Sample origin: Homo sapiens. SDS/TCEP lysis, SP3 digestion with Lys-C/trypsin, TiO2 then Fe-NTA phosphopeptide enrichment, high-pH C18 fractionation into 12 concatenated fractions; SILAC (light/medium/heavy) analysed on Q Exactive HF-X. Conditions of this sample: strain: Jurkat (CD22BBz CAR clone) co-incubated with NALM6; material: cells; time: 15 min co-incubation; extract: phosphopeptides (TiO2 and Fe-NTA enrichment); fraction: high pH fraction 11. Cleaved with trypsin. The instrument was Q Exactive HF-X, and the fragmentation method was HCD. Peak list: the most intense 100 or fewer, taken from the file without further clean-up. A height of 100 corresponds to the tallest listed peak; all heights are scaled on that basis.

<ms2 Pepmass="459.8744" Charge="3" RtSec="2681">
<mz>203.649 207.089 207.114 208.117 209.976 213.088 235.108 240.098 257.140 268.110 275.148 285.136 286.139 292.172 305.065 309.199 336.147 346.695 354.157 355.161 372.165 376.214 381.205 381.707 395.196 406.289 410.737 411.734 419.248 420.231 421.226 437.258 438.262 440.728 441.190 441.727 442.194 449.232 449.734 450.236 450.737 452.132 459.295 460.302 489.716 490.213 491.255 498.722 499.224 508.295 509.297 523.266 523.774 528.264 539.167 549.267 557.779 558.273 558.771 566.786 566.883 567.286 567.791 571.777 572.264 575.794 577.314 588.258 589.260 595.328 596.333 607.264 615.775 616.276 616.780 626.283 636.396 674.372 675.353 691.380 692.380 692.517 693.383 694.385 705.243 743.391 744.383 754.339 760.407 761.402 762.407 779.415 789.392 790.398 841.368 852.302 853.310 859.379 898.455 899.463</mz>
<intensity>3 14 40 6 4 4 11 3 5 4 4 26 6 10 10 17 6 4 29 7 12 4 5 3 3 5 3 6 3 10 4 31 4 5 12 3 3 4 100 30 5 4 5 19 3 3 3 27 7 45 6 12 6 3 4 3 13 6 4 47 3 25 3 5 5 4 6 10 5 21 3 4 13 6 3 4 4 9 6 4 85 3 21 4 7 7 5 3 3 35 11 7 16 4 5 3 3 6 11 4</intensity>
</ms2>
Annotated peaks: 449.734: y(8)-H3PO4^2, 692.380: y(6), 566.786: y(10)-H3PO4^2, 508.295: y(4), 207.114: a(2), 761.402: y(7)-H3PO4, 437.258: y(3), 450.236: y(8)-H3PO4^2 13C, 354.157: int SFH-H2O, 498.722: y(8)^2, 285.136: int FH, 567.286: y(10)-H3PO4^2 13C, 693.383: y(6) 13C, 595.328: y(5), 309.199: y(2), 615.775: y(10)^2, 372.165: int SFH, 523.266: y(9)-H3PO4^2, 898.455: y(8)-H3PO4, 762.407: y(7)-H3PO4 13C, 235.108: b(2), 292.172: y(2)-NH3, 420.231: y(3)-NH3, 305.065: int HS[+79.9663], 588.258: b(5)-H3PO4, 674.372: y(6)-H2O, 355.161: int SFH-H2O 13C, 499.224: y(8)^2 13C, 509.297: y(4) 13C, 859.379: y(7), 208.117: a(2) 13C, 286.139: int FH 13C, 675.353: y(6)-NH3, 616.276: y(10)^2 13C, 577.314: y(5)-H2O, 450.737: y(8)-H3PO4^2 13C2, 589.260: b(5)-H3PO4 13C, 841.368: y(7)-H2O, 257.140: int FH-CO, 381.205: y(7)-H3PO4^2, 607.264: y(10)-NH3^2, 539.167: int SFHS[+79.9663], 694.385: y(6) 13C2, 438.262: y(3) 13C, 346.695: y(6)^2, 452.132: int FHS[+79.9663], 899.463: y(8)-H3PO4 13C, 596.333: y(5) 13C, 490.213: y(8)-NH3^2, 567.791: y(10)-H3PO4^2 13C2, 616.780: y(10)^2 13C2, 419.248: y(3)-H2O, 489.716: y(8)-H2O^2, 381.707: y(7)-H3PO4^2 13C
What it could be:
  FSFHS[+79.9663]PSAQQR[+6.0201] (prob. 0.99)
Intensity explained: 77% | Bonds covered: 9 of 10 | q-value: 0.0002 | Source protein: Kinesin-like protein KIF13B (KIF13B, Q9NQT8) | Stretches of unproven order: Q10-R11